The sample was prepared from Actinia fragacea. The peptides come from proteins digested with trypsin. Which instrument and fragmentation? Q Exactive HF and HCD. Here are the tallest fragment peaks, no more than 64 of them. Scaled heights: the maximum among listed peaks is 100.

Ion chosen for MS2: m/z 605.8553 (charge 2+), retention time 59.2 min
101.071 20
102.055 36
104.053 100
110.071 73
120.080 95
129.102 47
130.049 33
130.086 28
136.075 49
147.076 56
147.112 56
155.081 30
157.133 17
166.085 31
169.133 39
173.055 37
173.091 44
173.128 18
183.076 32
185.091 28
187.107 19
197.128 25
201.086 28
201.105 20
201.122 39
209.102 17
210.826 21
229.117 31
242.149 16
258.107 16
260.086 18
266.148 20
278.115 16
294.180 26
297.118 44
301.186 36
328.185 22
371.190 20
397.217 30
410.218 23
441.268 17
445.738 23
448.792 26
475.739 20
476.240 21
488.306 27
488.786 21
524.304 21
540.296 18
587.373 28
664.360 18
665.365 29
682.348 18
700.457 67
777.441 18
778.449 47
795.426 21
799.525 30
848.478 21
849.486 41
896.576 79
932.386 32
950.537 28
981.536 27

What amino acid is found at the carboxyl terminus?
K (lysine).

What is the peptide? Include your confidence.
EANPVLVDLIK
Assignment confidence: secure, 99%

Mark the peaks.
mz,ion
147.112,y1
488.306,y4
587.373,y5
700.457,y6
799.525,y7
896.576,y8
448.792,y8^2+
201.086,b2
129.102,y1-H2O
130.086,y1-NH3
183.076,b2-H2O
297.118,b3-H2O
102.055,a1
173.091,a2
328.185,int LVD
441.268,int LVDL
524.304,int PVLVD

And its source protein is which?
Glycine-rich RNA-binding protein 10-like (LOC116292892, A0A6P8HU01, Actinia tenebrosa), residues 130 to 140.

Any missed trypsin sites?
None.

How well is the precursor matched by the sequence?
Against the calculated m/z of 605.8557, the error is -0.7 ppm.

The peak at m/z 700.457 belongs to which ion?
m/z 700.457, ion y6, the last 6 residues (LVDLIK), charge 1+.